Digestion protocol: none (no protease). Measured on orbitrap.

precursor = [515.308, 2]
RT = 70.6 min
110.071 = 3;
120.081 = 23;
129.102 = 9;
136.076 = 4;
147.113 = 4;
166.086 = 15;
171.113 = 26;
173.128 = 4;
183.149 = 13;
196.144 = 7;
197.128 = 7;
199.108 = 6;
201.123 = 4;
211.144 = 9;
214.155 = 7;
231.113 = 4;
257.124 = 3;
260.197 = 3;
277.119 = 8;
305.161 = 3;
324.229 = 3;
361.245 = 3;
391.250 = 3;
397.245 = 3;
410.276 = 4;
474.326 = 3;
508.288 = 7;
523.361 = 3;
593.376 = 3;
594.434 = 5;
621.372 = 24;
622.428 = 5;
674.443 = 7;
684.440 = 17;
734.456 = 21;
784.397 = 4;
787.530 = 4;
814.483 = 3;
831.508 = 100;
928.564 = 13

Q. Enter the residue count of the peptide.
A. The peptide has 9 residues.

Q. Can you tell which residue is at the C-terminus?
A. F (phenylalanine).

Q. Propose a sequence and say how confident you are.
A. TPPLLSVRF - 0.99

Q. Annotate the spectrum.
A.
831.508  y7
171.113  a2
621.372  y5
120.081  F immonium
734.456  y6
166.086  y1
183.149  PL-CO internal
928.564  y8
211.144  PL internal
508.288  y4
199.108  b2
173.128  LS-CO internal
201.123  LS internal
814.483  y7-NH3
305.161  y2-NH3
324.229  PLL internal

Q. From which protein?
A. AP-2 complex subunit alpha-1 (AP2A1, O95782), residues 836 to 844.

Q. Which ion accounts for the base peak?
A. m/z 831.508 is identified as y7, representing the last 7 residues (PLLSVRF), charge 1+.